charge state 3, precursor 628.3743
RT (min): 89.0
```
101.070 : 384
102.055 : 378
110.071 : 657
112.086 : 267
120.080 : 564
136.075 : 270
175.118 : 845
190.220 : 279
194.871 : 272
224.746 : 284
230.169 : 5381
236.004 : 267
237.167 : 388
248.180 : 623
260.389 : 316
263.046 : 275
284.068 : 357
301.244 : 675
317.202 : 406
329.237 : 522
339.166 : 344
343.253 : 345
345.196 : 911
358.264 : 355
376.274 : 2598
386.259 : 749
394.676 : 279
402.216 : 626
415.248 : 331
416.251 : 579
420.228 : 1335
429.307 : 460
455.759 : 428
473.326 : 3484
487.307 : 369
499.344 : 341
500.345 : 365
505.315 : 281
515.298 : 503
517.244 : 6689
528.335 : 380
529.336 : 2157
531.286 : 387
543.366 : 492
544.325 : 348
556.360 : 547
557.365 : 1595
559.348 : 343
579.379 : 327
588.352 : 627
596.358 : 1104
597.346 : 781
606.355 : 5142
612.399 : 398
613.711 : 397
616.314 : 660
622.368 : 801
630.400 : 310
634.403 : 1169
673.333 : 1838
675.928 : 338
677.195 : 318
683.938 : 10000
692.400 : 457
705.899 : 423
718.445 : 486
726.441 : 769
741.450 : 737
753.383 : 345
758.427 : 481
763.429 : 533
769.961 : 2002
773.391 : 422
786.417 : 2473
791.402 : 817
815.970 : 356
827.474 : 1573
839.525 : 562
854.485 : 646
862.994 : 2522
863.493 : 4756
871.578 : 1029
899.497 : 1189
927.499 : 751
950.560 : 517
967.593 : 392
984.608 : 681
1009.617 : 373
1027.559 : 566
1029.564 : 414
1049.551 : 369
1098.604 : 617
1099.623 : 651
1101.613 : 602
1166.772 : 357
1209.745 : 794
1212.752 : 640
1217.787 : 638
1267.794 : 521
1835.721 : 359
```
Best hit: (tmt)-DGN(deam)VGLIQLNRPK(tmt) 99%
PTMs: a TMT 6/10/11-plex tag on the N-terminus, deamidation on N3 and a TMT 6/10/11-plex tag on K13
Formula: C77[13C]8H145N21[15N]2O24
Calculated monoisotopic mass: 1882.1042 Da
Share of listed intensity explained: 49%
Bond coverage: 10 of 12
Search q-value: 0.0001
Species: Felis catus
Order taken from the database: L9-R11
Interpreted peaks: 101.070 immonium Q, 112.086 immonium R-NH3, 230.169 whole tag, 237.167 y2^2, 317.202 a1, 345.196 b1, 358.264 y1-H2O, 376.274 y1, 402.216 b2, 473.326 y2, 517.244 b3, 612.399 y3-NH3, 616.314 b4, 622.368 prec-H2O^3, 634.403 y9^2, 673.333 b5, 683.938 y10^2, 705.899 b11^2, 726.441 y4-NH3, 741.450 y11^2, 758.427 a6, 769.961 y12^2, 786.417 b6, 839.525 y5-NH3, 899.497 b7, 967.593 y6-NH3, 984.608 y6, 1027.559 b8, 1267.794 y9

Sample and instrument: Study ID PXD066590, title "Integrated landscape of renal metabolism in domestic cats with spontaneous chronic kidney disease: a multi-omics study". Sample organism: Felis catus. The sample: material: kidney cortex. Protein cleavage by trypsin. Instrument used: Orbitrap Fusion Lumos.